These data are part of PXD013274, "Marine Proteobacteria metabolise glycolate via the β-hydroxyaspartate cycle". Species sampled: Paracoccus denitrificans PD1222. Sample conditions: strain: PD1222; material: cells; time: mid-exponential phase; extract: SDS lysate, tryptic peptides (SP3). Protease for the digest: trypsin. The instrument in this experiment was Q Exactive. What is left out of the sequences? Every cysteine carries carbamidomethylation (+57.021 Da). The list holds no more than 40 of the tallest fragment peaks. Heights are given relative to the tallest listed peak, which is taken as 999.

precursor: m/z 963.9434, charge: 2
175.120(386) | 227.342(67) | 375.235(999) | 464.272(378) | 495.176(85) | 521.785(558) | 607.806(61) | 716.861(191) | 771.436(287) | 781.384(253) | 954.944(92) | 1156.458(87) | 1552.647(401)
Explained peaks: y1+ (175.120), y3+ (375.235), y8++ (464.272), b4+ (495.176), y9++ (521.785), y11++ (607.806), y13++ (716.861), y7+ (771.436), y14++ (781.384), precursor-H2O++ (954.944), b10+ (1156.458), b14+ (1552.647)
Sequence: YSDEFAGDDRPALDSLR
ID confidence: 99%
Modifications: none | Precursor mass error: -1.7 ppm | Explained intensity: 98% | Cleavages seen: 8 of 16 | Species: Paracoccus denitrificans | Measured neutral mass: 1925.872 Da | Order not fixed by the main ion series: Y1-D3, F5-A6, G7-D8, P11-D14, S15-L16